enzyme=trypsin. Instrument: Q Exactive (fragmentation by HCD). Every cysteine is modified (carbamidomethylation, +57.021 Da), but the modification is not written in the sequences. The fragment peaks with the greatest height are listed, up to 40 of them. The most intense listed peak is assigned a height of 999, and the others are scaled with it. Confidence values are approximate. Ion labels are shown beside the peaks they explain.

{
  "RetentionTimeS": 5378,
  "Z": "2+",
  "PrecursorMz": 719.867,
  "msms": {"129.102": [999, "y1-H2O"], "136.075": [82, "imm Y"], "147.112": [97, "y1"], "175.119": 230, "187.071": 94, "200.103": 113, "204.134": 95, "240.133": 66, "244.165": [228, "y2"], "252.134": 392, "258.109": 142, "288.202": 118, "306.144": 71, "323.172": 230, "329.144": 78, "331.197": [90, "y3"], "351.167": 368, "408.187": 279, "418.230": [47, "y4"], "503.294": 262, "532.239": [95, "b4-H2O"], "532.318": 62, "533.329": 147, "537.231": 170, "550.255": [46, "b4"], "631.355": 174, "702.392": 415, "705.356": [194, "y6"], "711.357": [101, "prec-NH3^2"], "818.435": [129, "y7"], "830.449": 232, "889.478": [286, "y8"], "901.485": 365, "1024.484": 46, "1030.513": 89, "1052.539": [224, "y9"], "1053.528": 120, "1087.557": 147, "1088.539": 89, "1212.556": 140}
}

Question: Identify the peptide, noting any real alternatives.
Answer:
- EEKYAITWSSPK (99%)